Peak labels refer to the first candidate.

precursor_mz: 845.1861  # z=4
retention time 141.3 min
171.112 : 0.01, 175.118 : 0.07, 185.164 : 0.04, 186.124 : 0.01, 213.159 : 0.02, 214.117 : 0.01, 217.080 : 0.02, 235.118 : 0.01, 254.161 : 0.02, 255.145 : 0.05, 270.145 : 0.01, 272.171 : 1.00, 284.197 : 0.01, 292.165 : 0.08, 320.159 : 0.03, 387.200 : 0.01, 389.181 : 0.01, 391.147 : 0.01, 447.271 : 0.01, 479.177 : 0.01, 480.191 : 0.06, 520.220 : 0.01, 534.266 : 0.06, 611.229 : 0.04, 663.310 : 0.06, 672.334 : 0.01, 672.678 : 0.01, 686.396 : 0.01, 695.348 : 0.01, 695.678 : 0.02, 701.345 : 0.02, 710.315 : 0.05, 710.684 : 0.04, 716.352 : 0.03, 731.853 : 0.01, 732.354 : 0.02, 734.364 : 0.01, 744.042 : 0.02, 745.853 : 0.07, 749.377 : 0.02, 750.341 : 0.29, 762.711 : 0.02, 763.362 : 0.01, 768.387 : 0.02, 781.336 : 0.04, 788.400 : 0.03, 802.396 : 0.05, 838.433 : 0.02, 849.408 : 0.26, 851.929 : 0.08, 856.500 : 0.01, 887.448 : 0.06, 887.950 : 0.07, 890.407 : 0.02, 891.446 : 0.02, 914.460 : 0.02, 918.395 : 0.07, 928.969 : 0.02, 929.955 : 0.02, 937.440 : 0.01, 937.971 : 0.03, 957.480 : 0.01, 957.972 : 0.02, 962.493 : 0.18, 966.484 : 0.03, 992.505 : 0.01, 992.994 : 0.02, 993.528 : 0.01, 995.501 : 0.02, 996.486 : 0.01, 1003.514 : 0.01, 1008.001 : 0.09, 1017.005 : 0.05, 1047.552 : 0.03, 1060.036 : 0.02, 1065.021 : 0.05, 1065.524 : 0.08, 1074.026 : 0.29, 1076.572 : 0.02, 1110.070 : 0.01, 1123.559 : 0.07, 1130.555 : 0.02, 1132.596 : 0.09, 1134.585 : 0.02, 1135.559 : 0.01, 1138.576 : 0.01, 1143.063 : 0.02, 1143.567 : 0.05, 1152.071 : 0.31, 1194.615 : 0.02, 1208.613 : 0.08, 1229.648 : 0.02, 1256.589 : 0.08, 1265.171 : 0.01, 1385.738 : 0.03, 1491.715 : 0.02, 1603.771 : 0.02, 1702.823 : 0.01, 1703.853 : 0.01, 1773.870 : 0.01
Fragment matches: y_1 +R 175.118, y_2 +P 272.171, y_3 +D 387.200, y_4 +F 534.266, y_5 +E 663.310, y_6 +S 750.341, y_7 +V 849.408, y_8 +I 962.493, y_10 +GI 1132.596, y_16^2+ 838.433, b_2 +(cam)-VY 320.159, b_3 +C(cam) 480.191, b_4 +M 611.229, b_6 +VA 781.336, b_7 +H 918.395, b_10 +PLQ 1256.589, b_12^2+ +PH 745.853, b_13 +L 1603.771, b_13^2+ 802.396, b_14^2+ +V 851.929, b_15^2+ +A 887.448, b_16^2+ +T 937.971, b_17^2+ +G 966.484, b_18^2+ +T 1017.005, b_19^2+ +N 1074.026, b_19^3+ 716.352, b_20^2+ +V 1123.559, b_20^3+ 749.377, b_21^2+ +G 1152.071, b_21^3+ 768.387, b_22^2+ +I 1208.613, y_2-H2O 254.161, y_2-NH3 255.145, b_16-H2O^2+ 928.969, b_17-H2O^2+ 957.480, b_17-NH3^2+ 957.972, b_18-H2O^2+ 1008.001, b_19-H2O^2+ 1065.021, b_19-NH3^2+ 1065.524, b_21-H2O^2+ 1143.063, b_21-NH3^2+ 1143.567, a_2 292.165, internal VA 171.112, internal LV-CO 185.164, internal NV-CO 186.124, internal LV 213.159, internal NV 214.117, internal SE 217.080, internal HP 235.118, internal LVA 284.197, internal C(cam)MV 391.147, internal PHLV 447.271, internal SEFD 479.177, internal PLQPHL 686.396, b_15^2+ 13C 887.950
Proposed peptides:
- (cam)-VYC(cam)MVAHPLQPHLVATGTNVGIIVSEFDPR (prob. 60%)
- another sequence or form (prob. 40%)
Measured neutral mass: 3376.715 Da

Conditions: The sample was prepared from Arabidopsis thaliana. Digestion of the proteins employed trypsin.